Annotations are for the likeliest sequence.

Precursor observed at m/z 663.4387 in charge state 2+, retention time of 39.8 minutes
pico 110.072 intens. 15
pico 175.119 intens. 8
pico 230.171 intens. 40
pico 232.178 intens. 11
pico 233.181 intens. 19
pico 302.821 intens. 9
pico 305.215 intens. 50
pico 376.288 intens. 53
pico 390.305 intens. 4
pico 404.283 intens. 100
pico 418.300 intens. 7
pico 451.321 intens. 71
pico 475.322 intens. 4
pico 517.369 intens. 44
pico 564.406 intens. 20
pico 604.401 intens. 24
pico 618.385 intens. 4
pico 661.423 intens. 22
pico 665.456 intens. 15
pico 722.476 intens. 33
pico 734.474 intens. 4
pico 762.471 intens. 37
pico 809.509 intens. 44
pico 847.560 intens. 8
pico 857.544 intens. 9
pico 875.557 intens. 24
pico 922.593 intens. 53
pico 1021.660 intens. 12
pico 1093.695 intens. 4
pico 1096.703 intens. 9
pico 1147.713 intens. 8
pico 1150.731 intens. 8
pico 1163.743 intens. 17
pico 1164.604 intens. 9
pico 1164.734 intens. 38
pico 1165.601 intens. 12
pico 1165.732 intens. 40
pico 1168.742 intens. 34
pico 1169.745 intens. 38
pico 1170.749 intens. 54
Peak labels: intact tag = 305.22, a1 = 376.29, b1 = 404.28, y1 = 451.32, b2 = 517.37, y2 = 564.41, b3 = 604.40, b4 = 661.42, y3 = 665.46, y4 = 722.48, a5 = 734.47, b5 = 762.47, y5 = 809.51, a6 = 847.56, b6-H2O = 857.54, b6 = 875.56, y6 = 922.59
Peptide call: [+304.2071]-VLSGTLK[+304.2071] (confident)
Mods: a TMTpro tag on the N-terminus and a TMTpro tag on K7; Calculated monoisotopic mass: 1324.8575 Da; Backbone bonds with an ion: 6 of 6; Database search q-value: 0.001; Species: Mus musculus

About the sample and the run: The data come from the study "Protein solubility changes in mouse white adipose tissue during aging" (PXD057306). Derived from Mus musculus. The study examines how protein solubility (the insoluble proteome) changes in mouse white adipose tissue with aging. Soluble and insoluble tissue fractions were labeled with 18-plex TMT, pooled into one mix, and analyzed as a series of basic pH reverse phase fractions. Experimental condition: run type: fraction series; material: white adipose tissue; fraction: basic pH reverse phase fraction 40. The proteins had been digested by trypsin. For these measurements the instrument was Q Exactive HF and fragmentation was done by HCD.